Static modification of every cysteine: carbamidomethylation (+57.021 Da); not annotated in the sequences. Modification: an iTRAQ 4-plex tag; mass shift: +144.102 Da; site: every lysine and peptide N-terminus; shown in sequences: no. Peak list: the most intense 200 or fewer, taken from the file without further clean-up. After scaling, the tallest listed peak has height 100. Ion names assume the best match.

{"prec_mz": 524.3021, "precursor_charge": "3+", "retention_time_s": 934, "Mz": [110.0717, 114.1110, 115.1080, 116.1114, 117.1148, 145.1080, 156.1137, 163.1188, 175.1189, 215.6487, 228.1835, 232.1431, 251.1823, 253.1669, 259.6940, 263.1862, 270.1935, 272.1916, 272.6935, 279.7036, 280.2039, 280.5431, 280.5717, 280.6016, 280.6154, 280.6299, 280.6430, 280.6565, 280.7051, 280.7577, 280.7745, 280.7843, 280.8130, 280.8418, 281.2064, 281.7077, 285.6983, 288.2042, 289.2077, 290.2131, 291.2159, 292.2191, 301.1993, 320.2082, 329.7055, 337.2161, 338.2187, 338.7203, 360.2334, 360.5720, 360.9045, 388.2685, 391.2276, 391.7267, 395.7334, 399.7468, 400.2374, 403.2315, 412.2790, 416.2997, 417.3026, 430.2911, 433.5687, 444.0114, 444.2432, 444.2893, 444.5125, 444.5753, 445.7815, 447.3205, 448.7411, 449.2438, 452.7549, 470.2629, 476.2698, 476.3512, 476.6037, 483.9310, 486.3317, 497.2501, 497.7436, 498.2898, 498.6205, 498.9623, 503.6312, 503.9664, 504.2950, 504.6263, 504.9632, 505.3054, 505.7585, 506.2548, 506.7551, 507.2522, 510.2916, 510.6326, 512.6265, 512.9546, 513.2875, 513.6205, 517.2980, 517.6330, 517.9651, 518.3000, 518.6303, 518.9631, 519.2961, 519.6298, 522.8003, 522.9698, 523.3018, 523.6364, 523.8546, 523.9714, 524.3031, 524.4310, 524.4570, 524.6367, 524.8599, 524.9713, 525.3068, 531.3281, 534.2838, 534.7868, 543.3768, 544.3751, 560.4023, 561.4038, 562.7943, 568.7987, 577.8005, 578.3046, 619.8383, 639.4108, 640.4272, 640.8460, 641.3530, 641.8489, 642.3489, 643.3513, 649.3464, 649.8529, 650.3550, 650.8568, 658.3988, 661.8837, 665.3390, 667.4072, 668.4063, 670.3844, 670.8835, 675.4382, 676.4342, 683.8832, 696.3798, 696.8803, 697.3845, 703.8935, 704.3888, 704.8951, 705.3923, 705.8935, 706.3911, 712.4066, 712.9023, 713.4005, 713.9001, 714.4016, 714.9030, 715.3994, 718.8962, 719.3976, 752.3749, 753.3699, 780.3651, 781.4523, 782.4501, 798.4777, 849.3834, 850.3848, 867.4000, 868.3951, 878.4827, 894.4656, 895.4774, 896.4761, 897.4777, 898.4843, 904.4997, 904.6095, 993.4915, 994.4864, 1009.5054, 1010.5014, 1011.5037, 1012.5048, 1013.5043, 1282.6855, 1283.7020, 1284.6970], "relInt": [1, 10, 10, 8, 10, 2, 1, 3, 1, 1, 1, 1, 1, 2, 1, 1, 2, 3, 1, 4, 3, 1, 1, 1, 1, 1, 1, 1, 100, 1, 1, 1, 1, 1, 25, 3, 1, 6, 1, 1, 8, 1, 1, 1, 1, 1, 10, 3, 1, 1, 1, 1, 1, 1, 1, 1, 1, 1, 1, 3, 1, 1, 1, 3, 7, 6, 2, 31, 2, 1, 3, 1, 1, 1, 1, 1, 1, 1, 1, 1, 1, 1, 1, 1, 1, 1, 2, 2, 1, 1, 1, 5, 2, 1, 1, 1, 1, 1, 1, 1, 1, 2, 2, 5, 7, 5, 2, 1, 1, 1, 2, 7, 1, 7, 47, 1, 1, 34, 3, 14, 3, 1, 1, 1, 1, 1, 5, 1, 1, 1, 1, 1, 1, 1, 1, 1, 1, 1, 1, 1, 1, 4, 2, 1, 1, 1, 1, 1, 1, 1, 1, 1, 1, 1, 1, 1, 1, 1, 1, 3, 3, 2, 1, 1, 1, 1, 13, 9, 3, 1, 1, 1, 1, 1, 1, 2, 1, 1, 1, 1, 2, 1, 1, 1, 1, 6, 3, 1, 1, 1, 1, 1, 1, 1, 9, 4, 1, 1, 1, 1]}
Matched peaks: 291.22 y1 +K | 447.32 y2 +R | 560.40 y3 +I | 280.71 y3²⁺ | 338.22 y4²⁺ +D | 395.73 y5²⁺ +D | 904.50 y6 +N | 452.75 y6²⁺ | 534.28 y7²⁺ +Y | 670.38 y8²⁺ +K | 232.14 b1 +S | 667.41 b3 +KY | 781.45 b4 +N | 391.23 b4²⁺ | 896.48 b5 +D | 448.74 b5²⁺ | 1011.50 b6 +D | 506.25 b6²⁺ | 562.79 b7²⁺ +I | 640.85 b8²⁺ +R | 430.29 y2-NH3 | 215.65 y2-NH3²⁺ | 543.38 y3-NH3 | 272.19 y3-NH3²⁺ | 658.40 y4-NH3 | 329.71 y4-NH3²⁺ | 444.24 y6-NH3²⁺ | 486.33 b2-H2O | 993.49 b6-H2O | 497.25 b6-H2O²⁺ | 497.74 b6-NH3²⁺ | 639.41 a3 | 518.30 p-H2O³⁺ | 518.63 p-NH3³⁺ | 524.30 p³⁺ | 270.19 internal-IR | 665.34 internal-KYND | 145.11 whole tag | 114.11 reporter ion | 115.11 reporter ion | 116.11 reporter ion | 117.11 reporter ion | 272.69 y3-NH3²⁺ iso1 | 292.22 y1 iso1 | 338.72 y4²⁺ iso1 | 391.73 b4²⁺ iso1 | 449.24 b5²⁺ iso1 | 506.76 b6²⁺ iso1 | 507.25 b6²⁺ iso2 | 518.96 p-NH3³⁺ iso1 | 519.30 p-NH3³⁺ iso2 | 519.63 p-NH3³⁺ iso3 | 524.64 p³⁺ iso1 | 524.97 p³⁺ iso2 | 525.31 p³⁺ iso3 | 534.79 y7²⁺ iso1 | 544.38 y3-NH3 iso1 | 561.40 y3 iso1 | 641.35 b8²⁺ iso1 | 641.85 b8²⁺ iso2 | 642.35 b8²⁺ iso3 | 668.41 b3 iso1 | 670.88 y8²⁺ iso1 | 782.45 b4 iso1 | 897.48 b5 iso1 | 898.48 b5 iso2 | 994.49 b6-H2O iso1 | 1012.50 b6 iso1 | 1013.50 b6 iso2
Call: SKYNDDIRK
Probability: 0.99
Not ruled out: -
Formula: C60[13C]9H115N18[15N]3O20; Protein: Mitochondrial fission 1 protein (FIS1, Q9Y3D6); Observed mass: 1569.884 Da; Stretches of unproven order: none

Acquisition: Sample: Homo sapiens. Sample details: strain: HCT116; material: cells; health: colorectal cancer; itraq mix: metastatic clone (116, 117) vs non-metastatic parent clone (114, 115). Enzymatic digestion was performed using trypsin. Which instrument? LTQ Orbitrap Velos.